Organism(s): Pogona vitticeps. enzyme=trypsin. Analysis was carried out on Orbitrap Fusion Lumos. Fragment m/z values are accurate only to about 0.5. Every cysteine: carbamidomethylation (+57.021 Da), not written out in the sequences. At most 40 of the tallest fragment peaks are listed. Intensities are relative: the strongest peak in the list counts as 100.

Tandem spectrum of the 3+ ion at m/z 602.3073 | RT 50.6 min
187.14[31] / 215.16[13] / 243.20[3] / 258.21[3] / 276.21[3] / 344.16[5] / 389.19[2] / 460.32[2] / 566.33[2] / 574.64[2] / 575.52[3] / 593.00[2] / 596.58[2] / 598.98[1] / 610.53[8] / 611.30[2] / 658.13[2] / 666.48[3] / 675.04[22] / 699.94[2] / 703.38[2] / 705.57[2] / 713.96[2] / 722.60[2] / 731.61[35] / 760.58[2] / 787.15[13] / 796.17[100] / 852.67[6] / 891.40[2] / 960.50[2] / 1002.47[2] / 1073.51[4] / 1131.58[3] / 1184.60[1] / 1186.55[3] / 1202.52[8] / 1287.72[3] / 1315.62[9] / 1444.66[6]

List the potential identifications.
TLEIEATRGMNEALEK
Confidence: very strong

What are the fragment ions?
276.21 [y2]; 460.32 [y4]; 703.38 [y6]; 891.40 [y8]; 610.53 [y11++]; 675.04 [y12++]; 731.61 [y13++]; 796.17 [y14++]; 852.67 [y15++]; 215.16 [b2]; 344.16 [b3]; 258.21 [y2-H2O]; 1131.58 [y10-NH3]; 1202.52 [y11-NH3]; 1444.66 [y13-NH3]; 787.15 [y14-H2O++]; 699.94 [b13-H2O++]; 187.14 [a2]; 596.58 [prec-H2O+++]

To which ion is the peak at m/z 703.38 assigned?
The signal at m/z 703.38 is annotated y6: the last 6 residues (NEALEK), charge 1+.

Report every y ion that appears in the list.
y2, y4, y6, y8, y11, y12, y13, y14 and y15.

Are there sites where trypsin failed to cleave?
1: after R8.